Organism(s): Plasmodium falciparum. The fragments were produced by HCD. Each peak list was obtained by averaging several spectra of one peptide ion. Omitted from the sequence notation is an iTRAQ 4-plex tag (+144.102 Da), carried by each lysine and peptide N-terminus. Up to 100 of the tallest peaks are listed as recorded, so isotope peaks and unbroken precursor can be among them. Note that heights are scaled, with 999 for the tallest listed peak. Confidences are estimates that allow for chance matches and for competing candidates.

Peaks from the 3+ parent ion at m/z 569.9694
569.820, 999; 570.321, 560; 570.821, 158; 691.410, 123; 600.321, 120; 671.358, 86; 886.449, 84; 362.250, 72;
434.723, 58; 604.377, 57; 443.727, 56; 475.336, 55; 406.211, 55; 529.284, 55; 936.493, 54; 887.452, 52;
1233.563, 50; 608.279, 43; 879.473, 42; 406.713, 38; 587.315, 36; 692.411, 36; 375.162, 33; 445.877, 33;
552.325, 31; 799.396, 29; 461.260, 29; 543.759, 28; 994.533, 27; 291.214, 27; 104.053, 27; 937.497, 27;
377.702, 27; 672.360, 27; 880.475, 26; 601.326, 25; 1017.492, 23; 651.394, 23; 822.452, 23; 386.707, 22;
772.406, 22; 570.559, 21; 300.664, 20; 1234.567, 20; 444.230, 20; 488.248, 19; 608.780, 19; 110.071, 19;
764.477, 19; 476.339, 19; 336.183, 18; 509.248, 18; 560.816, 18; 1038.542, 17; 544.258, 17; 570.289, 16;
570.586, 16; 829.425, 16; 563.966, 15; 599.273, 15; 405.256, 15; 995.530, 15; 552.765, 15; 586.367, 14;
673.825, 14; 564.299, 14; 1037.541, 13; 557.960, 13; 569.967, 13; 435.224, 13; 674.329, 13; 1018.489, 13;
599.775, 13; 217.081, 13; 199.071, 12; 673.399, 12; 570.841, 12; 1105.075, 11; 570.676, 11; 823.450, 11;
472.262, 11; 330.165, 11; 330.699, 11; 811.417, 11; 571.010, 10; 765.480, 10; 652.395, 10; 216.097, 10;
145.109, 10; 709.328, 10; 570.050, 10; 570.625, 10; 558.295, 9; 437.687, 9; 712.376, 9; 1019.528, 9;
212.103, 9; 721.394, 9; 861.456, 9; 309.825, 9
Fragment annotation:
ion	m/z
y1	291.214
y2	362.250
y3	475.336
y4	604.377
y5	691.410
y6	822.452
y7	879.473
y8	936.493
y9	1037.541
b5	472.262
b6	529.284
b7	600.321
b8	671.358
b9	772.406
b10	829.425
b11	886.449
b12	1017.492
b14	1233.563
y4-H2O	586.367
y5-H2O	673.399
y7-H2O	861.456
y9-H2O	1019.528
b10-H2O	811.417
parent-H2O+++	563.966
parent+++	569.967
internal-SE-H2O	199.071
internal-TGG	216.097
internal-SE	217.081
internal-SEI	330.165
imm. M	104.053
tag ion	145.109
y3 13C	476.339
parent-H2O+++ 13C	564.299
b7 13C	601.326
b8 13C	672.360
y5 13C	692.411
y6 13C	823.450
y7 13C	880.475
b11 13C	887.452
y8 13C	937.497
b12 13C	1018.489
y9 13C	1038.542
b14 13C	1234.567
Ranked matches:
1. AGGAAGAATGGMSEIAK (very strong, 99%)
Mods: only the fixed ones | Monoisotopic mass: 1706.8865 Da | Bond coverage: 12 of 16